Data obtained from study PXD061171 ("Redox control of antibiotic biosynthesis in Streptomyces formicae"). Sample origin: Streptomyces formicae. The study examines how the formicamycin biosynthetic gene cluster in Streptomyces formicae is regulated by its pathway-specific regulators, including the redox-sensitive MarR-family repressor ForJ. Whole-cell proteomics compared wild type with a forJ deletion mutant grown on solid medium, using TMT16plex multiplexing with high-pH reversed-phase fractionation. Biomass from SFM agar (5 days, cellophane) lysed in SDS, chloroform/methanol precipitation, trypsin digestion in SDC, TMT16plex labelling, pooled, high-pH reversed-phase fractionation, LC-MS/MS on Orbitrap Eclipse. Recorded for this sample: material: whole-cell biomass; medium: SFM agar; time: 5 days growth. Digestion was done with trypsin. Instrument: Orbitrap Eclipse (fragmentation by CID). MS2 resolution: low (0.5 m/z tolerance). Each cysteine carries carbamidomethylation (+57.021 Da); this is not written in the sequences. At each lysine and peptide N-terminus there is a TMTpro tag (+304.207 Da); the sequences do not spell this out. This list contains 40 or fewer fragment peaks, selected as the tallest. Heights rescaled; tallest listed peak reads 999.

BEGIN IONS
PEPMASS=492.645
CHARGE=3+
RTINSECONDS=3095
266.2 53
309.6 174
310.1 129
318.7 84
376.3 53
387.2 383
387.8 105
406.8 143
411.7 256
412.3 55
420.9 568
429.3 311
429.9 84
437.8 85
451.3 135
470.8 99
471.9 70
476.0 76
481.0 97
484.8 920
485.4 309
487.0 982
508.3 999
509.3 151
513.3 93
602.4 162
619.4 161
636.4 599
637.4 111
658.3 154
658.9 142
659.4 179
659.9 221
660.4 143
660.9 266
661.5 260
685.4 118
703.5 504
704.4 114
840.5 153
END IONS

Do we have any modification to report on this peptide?
No.

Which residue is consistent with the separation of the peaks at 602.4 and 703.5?
The distance between the peaks is 101.1, which fits the residue mass of threonine (T), 101.0.

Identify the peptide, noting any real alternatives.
{"ALLTHQGK": "near certain"}

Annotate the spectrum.
y1 at 451.3; y2 at 508.3; y3 at 636.4; y3++ at 318.7; y4++ at 387.2; y5++ at 437.8; b1 at 376.3; b3 at 602.4; b4 at 703.5; b5 at 840.5; b5++ at 420.9; b6++ at 484.8; b7++ at 513.3; y3-NH3 at 619.4; b4-H2O at 685.4; b5-H2O++ at 411.7; b6-H2O++ at 476.0; prec-H2O+++ at 487.0; y2 13C at 509.3; y3 13C at 637.4; b4 13C at 704.4

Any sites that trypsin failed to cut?
No.

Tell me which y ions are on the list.
y1, y2, y3, y4 and y5.

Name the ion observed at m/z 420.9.
mz=420.9; ion=b5++; description=the first 5 residues (ALLTH), charge 2+

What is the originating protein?
NAD(P)/FAD-dependent oxidoreductase (J4032_15510, A0ABY3WQH6), residues 317 to 324 (other genes whose proteins hold it: 1).